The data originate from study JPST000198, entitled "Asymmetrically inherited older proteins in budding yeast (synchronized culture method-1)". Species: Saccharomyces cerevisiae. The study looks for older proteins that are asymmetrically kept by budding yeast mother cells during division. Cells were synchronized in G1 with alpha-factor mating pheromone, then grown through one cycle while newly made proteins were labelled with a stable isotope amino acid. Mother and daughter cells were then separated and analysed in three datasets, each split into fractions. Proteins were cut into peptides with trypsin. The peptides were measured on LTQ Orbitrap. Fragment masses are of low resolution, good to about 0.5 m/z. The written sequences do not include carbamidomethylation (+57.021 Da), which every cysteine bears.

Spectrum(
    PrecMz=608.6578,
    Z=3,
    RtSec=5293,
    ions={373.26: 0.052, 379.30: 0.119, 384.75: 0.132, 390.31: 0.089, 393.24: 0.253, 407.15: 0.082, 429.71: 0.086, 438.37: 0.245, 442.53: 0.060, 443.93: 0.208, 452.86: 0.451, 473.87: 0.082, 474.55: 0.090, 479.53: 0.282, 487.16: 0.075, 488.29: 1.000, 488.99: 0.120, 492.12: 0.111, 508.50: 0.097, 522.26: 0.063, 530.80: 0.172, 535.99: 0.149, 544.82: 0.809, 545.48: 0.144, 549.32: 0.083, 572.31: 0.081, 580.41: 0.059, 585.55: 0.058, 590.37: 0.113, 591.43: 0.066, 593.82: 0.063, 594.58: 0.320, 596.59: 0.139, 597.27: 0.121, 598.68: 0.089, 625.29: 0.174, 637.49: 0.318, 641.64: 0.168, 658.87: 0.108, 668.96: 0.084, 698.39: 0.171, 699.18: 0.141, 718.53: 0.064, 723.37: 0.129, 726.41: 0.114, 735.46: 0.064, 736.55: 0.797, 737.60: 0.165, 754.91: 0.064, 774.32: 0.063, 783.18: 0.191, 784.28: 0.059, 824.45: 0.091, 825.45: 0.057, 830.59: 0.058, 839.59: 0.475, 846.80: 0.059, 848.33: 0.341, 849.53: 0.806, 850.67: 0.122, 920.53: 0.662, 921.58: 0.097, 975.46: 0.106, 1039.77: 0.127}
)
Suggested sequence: K(+6)EDDHCLAIVEELIK(+6)
Confidence in the match: high, 99%
Next best: none
Modified residues: a heavy SILAC label on K1 and a heavy SILAC label on K15 | Error: -1.2 ppm | Share of listed intensity explained: 54% | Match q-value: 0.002 | Source protein: 4-aminobutyrate aminotransferase (UGA1, P17649) | Residues: 236-250 | Neutral mass: 1822.952 Da | Order taken from the database: K1-H5, C6-L7, E12-K15
Labelled peaks: 379.30 -> y3 or b3; 452.86 -> b7^2; 488.29 -> b8^2; 508.50 -> y4 or y9-18^2; 535.99 -> b9-18^2; 544.82 -> b9^2; 585.55 -> b10-18^2; 594.58 -> b10^2; 597.27 -> y10^2; 637.49 -> y5; 658.87 -> b11^2; 718.53 -> y6-18; 723.37 -> b12^2 or y12^2; 736.55 -> y6; 737.60 -> y6 iso1; 774.32 -> b6-17; 849.53 -> y7; 850.67 -> y7 iso1; 920.53 -> y8; 921.58 -> y8 iso1; 975.46 -> b8